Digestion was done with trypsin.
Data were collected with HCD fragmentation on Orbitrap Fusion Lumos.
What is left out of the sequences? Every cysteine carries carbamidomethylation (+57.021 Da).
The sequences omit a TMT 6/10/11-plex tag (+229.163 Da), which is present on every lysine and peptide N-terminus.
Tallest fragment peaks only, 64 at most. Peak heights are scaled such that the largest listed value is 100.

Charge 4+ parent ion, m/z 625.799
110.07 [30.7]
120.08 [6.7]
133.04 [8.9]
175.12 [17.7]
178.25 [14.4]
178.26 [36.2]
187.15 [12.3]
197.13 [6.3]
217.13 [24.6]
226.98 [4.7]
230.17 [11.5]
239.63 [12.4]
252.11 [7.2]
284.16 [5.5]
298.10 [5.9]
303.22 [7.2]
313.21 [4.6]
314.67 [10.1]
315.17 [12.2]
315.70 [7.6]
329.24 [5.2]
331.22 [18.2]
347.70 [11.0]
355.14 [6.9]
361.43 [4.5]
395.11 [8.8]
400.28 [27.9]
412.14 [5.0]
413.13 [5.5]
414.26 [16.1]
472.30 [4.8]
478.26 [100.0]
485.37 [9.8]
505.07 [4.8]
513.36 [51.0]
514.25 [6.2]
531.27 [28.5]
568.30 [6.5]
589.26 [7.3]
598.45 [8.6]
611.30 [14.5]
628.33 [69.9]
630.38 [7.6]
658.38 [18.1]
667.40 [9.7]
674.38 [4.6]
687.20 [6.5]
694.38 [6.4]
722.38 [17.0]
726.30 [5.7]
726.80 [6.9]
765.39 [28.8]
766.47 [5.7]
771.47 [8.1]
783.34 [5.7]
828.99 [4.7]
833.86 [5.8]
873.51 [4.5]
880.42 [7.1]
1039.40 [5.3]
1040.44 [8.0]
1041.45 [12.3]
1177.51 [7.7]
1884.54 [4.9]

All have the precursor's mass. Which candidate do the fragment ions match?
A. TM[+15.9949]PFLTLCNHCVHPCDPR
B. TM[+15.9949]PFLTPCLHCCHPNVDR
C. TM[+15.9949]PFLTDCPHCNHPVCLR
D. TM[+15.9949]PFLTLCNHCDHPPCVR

Choose D, TM[+15.9949]PFLTLCNHCDHPPCVR.

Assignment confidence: 99%
Ion assignments: 175.12 (y1), 531.27 (y4), 628.33 (y5), 314.67 (y5^2), 765.39 (y6), 880.42 (y7), 1040.44 (y8), 1177.51 (y9), 589.26 (y9^2), 726.30 (y11^2), 331.22 (b1), 478.26 (b2), 722.38 (b4), 514.25 (y4-NH3), 611.30 (y5-NH3), 414.26 (b2-CH4SO), 658.38 (b4-CH4SO), 771.47 (b5-CH4SO), 303.22 (a1), 694.38 (a4), 252.11 (NH internal), 298.10 (HC internal), 355.14 (PPC internal), 412.14 (CNH internal), 413.13 (HCD internal), 110.07 (Imm-H), 120.08 (Imm-F), 133.04 (Imm-C(cam)), 230.17 (intact tag), 726.80 (y11^2 isotope)